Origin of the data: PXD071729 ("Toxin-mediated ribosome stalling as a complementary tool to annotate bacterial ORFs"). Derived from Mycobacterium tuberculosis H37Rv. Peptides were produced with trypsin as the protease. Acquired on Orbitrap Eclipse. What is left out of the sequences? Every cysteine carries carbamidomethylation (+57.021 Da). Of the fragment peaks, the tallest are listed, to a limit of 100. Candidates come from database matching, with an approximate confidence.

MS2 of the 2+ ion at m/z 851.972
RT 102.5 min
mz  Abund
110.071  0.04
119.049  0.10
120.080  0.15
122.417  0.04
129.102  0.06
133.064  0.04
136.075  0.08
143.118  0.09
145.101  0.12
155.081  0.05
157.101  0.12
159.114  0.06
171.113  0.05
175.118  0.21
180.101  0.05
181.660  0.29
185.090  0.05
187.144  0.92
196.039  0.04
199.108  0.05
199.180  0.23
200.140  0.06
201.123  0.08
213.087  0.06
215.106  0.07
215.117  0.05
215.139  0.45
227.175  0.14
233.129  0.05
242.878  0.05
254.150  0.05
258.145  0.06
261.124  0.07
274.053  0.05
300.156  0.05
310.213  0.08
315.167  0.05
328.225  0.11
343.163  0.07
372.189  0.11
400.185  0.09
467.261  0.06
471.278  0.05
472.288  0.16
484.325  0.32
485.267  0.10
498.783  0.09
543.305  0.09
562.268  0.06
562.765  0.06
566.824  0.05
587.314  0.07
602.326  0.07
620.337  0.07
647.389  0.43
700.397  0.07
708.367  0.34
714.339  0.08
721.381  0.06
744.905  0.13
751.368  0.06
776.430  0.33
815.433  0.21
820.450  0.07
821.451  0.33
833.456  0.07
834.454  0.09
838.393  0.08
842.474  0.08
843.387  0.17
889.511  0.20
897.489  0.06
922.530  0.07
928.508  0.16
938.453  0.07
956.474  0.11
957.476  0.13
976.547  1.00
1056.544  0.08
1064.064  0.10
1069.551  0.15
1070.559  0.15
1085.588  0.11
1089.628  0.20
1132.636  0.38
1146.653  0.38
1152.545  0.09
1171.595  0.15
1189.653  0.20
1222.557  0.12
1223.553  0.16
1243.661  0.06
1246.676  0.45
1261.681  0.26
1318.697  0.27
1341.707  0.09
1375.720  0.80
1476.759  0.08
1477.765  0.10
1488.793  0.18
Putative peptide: ILTEGGPTLLGTFVER (prob. 99%)
Modified residues: none | Formula: C77H127N19O24 | Calculated mass: 1701.9301 Da | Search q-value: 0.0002 | From protein: 2,5-diamino-6-ribosylamino-4(3H)-pyrimidinone 5'-phosphate reductase (ribD2, A0A045IH52) | Neutral mass: 1701.929 Da | Order taken from the database: P7-L9, G11-E15
Peak annotations: 120.080 -> immonium F, 175.118 -> y1, 199.180 -> a2, 227.175 -> b2, 310.213 -> b3-H2O, 328.225 -> b3, 566.824 -> y10++, 708.367 -> y6, 821.451 -> y7, 1132.636 -> y10, 1189.653 -> y11, 1246.676 -> y12, 1375.720 -> y13, 1476.759 -> y14, 1477.765 -> y14 13C